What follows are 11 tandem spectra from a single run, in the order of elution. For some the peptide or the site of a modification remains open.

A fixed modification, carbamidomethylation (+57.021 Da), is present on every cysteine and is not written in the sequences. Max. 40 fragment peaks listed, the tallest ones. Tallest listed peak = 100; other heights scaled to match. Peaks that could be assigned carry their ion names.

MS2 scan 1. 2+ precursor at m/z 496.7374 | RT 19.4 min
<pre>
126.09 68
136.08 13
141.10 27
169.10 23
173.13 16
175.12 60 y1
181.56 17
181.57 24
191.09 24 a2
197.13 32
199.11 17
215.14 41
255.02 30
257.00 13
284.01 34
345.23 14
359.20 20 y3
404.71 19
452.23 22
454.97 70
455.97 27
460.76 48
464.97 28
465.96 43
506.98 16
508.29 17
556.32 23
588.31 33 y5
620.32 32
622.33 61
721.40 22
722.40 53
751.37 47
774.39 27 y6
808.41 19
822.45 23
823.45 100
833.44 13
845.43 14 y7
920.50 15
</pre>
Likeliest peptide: M[Oxidation]AWTQPSR
Match probability: 0.85
Monoisotopic mass: 991.4546 Da; Intensity explained: 14%; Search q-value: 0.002; Taxon: Saccharomyces cerevisiae; Order not fixed by the main ion series: T4-Q5, P6-S7

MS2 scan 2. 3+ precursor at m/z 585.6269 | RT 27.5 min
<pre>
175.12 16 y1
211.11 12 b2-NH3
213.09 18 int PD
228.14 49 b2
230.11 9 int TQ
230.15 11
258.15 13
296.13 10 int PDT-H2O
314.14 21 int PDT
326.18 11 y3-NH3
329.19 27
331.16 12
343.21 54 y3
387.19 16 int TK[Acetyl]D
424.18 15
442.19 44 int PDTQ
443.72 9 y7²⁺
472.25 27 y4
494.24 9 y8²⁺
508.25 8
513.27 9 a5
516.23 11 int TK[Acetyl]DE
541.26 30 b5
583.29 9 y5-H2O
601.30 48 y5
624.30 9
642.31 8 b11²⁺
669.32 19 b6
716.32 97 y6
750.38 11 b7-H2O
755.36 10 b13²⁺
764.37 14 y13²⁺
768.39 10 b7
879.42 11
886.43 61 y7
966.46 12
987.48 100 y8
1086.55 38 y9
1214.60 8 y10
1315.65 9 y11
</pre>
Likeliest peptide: GK[Acetyl]PDTQVTK[Acetyl]DEEPAR
Match probability: 0.90
Monoisotopic mass: 1753.8483 Da; Intensity explained: 87%; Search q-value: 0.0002; Taxon: Saccharomyces cerevisiae; Order not fixed by the main ion series: G1-K2, P3-D4

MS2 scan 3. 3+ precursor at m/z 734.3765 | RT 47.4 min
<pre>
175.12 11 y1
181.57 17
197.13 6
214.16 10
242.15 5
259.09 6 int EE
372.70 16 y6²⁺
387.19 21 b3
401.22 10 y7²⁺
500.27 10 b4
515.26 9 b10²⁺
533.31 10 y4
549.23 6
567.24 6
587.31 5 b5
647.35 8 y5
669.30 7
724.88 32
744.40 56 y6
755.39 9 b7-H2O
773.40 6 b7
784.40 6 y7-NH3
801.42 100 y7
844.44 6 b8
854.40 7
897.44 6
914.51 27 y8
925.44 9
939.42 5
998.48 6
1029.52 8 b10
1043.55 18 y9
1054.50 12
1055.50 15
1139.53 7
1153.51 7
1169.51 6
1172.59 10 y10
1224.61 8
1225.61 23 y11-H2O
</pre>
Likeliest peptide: SEK[Acetyl]LSSVANAEEIGPNSTK[Acetyl]R
Match probability: 0.65
Other candidates: [Acetyl]-SEKLSSVANAEEIGPNSTK[Acetyl]R 0.10

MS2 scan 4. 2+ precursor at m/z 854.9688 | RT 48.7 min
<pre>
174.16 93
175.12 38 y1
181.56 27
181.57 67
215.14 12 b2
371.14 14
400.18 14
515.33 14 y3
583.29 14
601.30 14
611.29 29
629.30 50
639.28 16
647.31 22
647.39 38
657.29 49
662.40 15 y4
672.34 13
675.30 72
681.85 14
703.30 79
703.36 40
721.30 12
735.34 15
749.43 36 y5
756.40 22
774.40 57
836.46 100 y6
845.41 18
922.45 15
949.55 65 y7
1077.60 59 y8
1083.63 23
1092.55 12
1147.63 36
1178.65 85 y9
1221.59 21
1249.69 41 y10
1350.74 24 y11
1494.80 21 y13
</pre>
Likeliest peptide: ITGSTATQLSSFK[Acetyl]K[Acetyl]R
Match probability: 0.90
Monoisotopic mass: 1707.9155 Da; Intensity explained: 36%; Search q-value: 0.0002; Taxon: Saccharomyces cerevisiae; Order not fixed by the main ion series: I1-T2, G3-S4

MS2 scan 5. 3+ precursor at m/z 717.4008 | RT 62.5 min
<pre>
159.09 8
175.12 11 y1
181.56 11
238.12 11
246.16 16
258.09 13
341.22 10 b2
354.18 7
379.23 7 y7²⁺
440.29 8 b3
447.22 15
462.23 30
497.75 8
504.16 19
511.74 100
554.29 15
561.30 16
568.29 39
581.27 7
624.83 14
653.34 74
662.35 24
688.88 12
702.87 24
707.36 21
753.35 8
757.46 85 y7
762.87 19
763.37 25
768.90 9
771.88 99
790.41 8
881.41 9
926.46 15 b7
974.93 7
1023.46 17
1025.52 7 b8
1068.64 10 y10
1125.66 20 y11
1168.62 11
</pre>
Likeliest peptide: K[Acetyl]K[Acetyl]VQENDVGPTIPISATIR
Match probability: 0.40

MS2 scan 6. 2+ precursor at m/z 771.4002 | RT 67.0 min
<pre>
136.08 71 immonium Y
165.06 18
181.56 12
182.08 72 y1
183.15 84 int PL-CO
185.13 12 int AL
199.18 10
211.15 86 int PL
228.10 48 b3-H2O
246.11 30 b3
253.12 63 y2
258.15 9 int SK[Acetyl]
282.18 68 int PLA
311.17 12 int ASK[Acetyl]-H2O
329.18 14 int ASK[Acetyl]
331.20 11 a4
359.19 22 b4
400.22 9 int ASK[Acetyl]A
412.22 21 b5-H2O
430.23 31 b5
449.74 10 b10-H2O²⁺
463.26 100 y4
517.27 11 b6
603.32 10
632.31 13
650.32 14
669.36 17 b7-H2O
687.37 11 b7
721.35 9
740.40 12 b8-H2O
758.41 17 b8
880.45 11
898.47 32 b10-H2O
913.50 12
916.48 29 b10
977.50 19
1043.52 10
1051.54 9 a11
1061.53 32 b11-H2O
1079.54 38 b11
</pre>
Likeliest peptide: SSALASK[Acetyl]ATGYPLAY
Match probability: 0.99
Monoisotopic mass: 1540.7773 Da; Intensity explained: 88%; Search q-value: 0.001; Order not fixed by the main ion series: S1-A3, T9-G10, P12-L13

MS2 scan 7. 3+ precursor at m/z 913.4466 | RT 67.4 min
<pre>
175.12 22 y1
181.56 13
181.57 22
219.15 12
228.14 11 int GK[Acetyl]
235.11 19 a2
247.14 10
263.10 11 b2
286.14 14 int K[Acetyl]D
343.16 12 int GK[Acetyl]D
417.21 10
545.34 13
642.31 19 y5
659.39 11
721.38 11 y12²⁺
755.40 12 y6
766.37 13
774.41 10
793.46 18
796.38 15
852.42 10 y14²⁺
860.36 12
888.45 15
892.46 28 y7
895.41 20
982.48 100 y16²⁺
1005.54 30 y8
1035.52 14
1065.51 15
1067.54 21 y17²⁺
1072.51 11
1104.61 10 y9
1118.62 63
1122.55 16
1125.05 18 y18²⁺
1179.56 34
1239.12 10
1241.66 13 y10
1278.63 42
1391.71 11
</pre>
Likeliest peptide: DFGK[Acetyl]DK[Acetyl]PYFDAEHVIHISHGWR
Match probability: 0.90
Monoisotopic mass: 2737.3037 Da; Intensity explained: 47%; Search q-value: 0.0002; Taxon: Saccharomyces cerevisiae; Order not fixed by the main ion series: D1-F2, G3-K4, P7-Y8, F9-D10, A11-E12, S18-W21

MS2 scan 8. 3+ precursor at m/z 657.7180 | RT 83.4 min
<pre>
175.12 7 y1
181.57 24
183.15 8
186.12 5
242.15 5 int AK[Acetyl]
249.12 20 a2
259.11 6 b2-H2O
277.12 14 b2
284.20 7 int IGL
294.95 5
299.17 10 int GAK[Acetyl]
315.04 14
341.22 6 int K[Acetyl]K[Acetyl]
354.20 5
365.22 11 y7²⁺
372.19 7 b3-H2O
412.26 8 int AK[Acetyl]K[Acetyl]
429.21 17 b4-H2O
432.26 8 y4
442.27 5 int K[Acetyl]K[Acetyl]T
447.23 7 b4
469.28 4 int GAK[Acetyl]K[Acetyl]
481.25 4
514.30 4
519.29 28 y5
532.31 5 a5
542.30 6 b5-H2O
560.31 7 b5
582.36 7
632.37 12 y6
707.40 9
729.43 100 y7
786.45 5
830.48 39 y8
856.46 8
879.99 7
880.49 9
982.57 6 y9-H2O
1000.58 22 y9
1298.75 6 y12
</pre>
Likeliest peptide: EFIGLLGAK[Acetyl]K[Acetyl]TPLSGSIR
Match probability: 0.90
Monoisotopic mass: 1970.1201 Da; Intensity explained: 77%; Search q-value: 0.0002; Taxon: Saccharomyces cerevisiae; Order not fixed by the main ion series: E1-F2, I3-G4, G7-K9, G15-I17

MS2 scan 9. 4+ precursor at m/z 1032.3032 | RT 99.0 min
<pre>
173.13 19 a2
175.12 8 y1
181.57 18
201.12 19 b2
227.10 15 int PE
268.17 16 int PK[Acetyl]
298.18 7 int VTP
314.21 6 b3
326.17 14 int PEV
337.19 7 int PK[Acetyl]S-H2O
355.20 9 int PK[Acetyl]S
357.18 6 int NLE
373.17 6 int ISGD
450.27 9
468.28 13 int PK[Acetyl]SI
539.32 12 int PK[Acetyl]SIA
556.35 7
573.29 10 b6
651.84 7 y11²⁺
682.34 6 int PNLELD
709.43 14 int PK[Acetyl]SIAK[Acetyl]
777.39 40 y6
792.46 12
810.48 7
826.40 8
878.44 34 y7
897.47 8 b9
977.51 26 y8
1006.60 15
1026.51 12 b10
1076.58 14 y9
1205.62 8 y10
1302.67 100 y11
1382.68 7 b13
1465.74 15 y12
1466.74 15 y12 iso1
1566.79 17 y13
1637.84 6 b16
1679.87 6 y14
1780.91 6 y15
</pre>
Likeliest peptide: TVISGDPNLELDQVGVPK[Acetyl]SIAK[Acetyl]TLTYPEVVTPYNIDR
Match probability: 0.90
Monoisotopic mass: 4125.1522 Da; Intensity explained: 87%; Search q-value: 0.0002; Taxon: Saccharomyces cerevisiae; Order not fixed by the main ion series: T1-V2, S4-D6, P7-L9, L11-Q13, V14-V16, P17-K22, P32-D36

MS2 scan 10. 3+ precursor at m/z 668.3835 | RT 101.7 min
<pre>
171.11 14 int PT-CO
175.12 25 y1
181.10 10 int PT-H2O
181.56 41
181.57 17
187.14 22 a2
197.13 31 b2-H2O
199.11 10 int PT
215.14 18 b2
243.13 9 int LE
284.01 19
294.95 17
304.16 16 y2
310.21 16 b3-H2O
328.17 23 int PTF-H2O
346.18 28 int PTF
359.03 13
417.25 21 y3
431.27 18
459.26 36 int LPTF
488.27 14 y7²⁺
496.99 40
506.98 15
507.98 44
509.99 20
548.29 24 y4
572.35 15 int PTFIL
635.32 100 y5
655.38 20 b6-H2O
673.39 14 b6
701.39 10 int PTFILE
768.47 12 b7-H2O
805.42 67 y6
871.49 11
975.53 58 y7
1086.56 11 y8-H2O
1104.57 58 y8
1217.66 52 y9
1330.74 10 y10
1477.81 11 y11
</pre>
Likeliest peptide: ITLPTFILEK[Acetyl]K[Acetyl]SMLER
Match probability: 0.90
Monoisotopic mass: 2002.1173 Da; Intensity explained: 75%; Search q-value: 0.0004; Order not fixed by the main ion series: I1-T2, L3-T5

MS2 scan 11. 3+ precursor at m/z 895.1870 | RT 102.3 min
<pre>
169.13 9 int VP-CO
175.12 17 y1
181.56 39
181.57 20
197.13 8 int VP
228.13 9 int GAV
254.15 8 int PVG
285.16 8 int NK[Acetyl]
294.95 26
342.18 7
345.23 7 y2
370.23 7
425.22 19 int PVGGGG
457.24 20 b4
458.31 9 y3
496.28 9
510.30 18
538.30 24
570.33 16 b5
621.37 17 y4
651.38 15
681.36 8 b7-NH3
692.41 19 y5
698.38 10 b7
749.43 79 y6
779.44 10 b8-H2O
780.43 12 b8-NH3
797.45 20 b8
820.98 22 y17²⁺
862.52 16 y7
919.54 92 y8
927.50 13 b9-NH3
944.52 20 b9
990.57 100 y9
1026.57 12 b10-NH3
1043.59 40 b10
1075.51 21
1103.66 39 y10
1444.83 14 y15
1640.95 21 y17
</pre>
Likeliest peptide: TANK[Acetyl]IGAVFVPVGGGGLIAGIGAYLK[Acetyl]R
Match probability: 0.90
Monoisotopic mass: 2682.5221 Da; Intensity explained: 79%; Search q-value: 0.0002; Taxon: Saccharomyces cerevisiae; Order not fixed by the main ion series: T1-K4, G6-A7, P11-V12, G13-L17

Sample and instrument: The analysed material came from Saccharomyces cerevisiae. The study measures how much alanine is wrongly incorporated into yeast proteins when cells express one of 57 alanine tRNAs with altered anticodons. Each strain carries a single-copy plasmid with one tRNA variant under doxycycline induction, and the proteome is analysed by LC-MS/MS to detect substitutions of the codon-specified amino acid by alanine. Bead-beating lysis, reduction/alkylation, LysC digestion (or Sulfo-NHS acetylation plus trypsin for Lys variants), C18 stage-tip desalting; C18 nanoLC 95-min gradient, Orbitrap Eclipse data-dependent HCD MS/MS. Sample conditions: material: cells; medium: medium lacking leucine and uracil. For digestion, trypsin was used. Instrument: Orbitrap Eclipse (fragmentation by HCD).